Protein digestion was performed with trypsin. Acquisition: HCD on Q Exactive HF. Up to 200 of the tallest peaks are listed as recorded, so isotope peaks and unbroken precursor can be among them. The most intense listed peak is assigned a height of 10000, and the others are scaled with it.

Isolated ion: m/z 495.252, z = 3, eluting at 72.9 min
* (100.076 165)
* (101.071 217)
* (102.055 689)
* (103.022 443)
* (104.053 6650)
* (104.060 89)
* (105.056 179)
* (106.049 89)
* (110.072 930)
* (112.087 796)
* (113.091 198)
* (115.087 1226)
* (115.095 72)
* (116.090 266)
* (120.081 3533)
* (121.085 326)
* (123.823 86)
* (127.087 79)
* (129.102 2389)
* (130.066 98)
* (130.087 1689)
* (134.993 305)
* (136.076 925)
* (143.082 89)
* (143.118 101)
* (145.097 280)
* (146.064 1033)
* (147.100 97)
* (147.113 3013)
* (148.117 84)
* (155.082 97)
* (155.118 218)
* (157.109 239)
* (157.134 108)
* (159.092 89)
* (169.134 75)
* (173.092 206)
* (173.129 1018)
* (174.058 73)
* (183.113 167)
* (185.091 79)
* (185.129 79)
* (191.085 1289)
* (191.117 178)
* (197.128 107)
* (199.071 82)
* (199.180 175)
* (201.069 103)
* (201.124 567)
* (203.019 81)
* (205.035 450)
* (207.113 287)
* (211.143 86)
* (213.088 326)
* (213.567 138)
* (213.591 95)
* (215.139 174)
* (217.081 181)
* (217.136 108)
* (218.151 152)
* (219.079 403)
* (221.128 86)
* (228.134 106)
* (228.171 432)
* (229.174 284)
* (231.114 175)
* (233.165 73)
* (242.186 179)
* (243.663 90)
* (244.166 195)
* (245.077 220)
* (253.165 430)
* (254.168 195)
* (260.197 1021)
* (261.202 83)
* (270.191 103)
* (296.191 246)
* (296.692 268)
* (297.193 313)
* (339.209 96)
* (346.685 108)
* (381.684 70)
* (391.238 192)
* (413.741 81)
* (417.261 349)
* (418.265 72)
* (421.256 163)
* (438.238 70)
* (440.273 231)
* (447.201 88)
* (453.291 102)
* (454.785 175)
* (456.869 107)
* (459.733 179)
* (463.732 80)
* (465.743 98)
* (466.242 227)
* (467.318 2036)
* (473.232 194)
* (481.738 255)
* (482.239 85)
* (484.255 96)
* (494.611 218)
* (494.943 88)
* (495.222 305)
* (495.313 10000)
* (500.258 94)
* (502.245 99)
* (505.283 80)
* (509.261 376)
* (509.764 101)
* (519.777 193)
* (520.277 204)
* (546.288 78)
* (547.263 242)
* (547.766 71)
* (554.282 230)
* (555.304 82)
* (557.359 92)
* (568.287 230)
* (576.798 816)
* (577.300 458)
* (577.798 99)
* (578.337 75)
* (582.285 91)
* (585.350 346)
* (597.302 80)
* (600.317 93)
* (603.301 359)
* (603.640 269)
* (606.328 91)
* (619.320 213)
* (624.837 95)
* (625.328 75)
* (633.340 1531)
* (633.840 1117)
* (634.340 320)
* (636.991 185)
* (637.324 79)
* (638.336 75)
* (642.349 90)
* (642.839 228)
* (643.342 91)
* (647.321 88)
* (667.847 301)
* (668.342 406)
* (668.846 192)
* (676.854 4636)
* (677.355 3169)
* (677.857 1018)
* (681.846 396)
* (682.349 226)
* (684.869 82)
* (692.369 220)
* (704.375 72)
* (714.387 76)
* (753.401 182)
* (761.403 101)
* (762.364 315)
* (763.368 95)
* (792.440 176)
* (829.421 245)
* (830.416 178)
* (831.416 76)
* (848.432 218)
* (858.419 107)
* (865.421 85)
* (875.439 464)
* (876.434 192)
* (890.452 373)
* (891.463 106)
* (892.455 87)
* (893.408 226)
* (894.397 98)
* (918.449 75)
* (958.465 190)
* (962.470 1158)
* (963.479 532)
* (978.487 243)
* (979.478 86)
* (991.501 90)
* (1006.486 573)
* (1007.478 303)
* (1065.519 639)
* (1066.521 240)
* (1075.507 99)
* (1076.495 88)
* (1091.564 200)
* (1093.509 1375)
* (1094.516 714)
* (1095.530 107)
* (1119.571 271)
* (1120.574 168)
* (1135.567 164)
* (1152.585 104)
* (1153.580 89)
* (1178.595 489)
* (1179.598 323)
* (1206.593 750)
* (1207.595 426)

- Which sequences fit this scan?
  MSLNERFTNMLK - secure

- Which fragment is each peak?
  147.113  y1 +K
260.197  y2 +L
391.238  y3 +M
505.283  y4 +N
606.328  y5 +T
753.401  y6 +F
519.777  y8^2+ +ER
1152.585  y9 +N
576.798  y9^2+
633.340  y10^2+ +L
676.854  y11^2+ +S
219.079  b2 +MS
979.478  b8
1093.509  b9 +N
547.263  b9^2+
129.102  y1-H2O
130.087  y1-NH3
242.186  y2-H2O
1135.567  y9-NH3
568.287  y9-NH3^2+
667.847  y11-H2O^2+
668.342  y11-NH3^2+
201.069  b2-H2O
1075.507  b9-H2O
1076.495  b9-NH3
191.085  a2
1065.519  a9
173.129  SL-CO internal
183.113  SL-H2O internal
201.124  SL internal
228.134  LN internal
102.055  imm(E)
104.053  imm(M)
112.087  imm(R-NH3)
120.081  imm(F)
105.056  imm(M) 13C
113.091  imm(R-NH3) 13C
121.085  imm(F) 13C
148.117  y1 13C
261.202  y2 13C
520.277  y8^2+ 13C
547.766  b9^2+ 13C
577.300  y9^2+ 13C
577.798  y9^2+ 13C2
633.840  y10^2+ 13C
634.340  y10^2+ 13C2
668.846  y11-NH3^2+ 13C
677.355  y11^2+ 13C
677.857  y11^2+ 13C2
1066.521  a9 13C
1094.516  b9 13C
1153.580  y9 13C

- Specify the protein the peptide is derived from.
  Chromatin target of PRMT1 protein (Chtop, Q9CY57), residues 17 to 28.

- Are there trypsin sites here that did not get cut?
  1: after R6.

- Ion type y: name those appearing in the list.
  y1, y2, y3, y4, y5, y6, y8, y9, y10 and y11.

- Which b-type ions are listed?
  b2, b8 and b9.